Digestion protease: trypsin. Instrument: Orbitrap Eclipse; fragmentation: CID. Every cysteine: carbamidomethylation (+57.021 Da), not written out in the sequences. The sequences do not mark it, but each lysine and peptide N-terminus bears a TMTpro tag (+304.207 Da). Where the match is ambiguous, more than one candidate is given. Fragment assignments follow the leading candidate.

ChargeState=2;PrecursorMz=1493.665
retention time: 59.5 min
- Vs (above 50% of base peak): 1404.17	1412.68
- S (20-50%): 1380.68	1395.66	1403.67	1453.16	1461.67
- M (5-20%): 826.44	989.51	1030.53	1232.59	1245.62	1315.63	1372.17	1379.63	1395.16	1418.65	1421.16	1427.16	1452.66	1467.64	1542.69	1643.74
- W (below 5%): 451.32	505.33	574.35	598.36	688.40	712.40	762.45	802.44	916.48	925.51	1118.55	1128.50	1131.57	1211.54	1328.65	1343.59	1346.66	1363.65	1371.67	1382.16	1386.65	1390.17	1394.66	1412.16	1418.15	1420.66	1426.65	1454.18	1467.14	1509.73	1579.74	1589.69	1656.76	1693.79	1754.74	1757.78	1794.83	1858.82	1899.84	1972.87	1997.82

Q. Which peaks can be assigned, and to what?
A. 451.32 is y(1) | 598.36 is y(2) | 712.40 is y(3) | 826.44 is y(4) | 989.51 is y(5) | 1118.55 is y(6) | 1232.59 is y(7) | 1379.63 is y(8) | 1542.69 is y(9) | 1643.74 is y(10) | 1757.78 is y(11) | 1858.82 is y(12) | 1972.87 is y(13) | 505.33 is b(2) | 1128.50 is b(7) | 1343.59 is b(9) | 1754.74 is b(12) | 1997.82 is b(14) | 762.45 is y(4)-CH4SO | 925.51 is y(5)-CH4SO | 1315.63 is y(8)-CH4SO | 1579.74 is y(10)-CH4SO | 1693.79 is y(11)-CH4SO | 1794.83 is y(12)-CH4SO | 574.35 is b(3)-H3PO4 | 688.40 is b(4)-H3PO4 | 802.44 is b(5)-H3PO4 | 916.48 is b(6)-H3PO4 | 1030.53 is b(7)-H3PO4 | 1131.57 is b(8)-H3PO4 | 1211.54 is b(8)-H2O | 1245.62 is b(9)-H3PO4 | 1346.66 is b(10)-H3PO4 | 1509.73 is b(11)-H3PO4 | 1589.69 is b(11)-H2O | 1656.76 is b(12)-H3PO4 | 1899.84 is b(14)-H3PO4 | 1461.67 is p-CH4SO++

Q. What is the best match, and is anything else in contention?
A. SIS[Phospho]NNNNTNTYM[Oxidation]NEYNNM[Oxidation]K - 95%; or S[Phospho]ISNNNNTNTYM[Oxidation]NEYNNM[Oxidation]K - 5%
The fragments leave the site open.

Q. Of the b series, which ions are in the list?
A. b2, b7, b9, b12 and b14.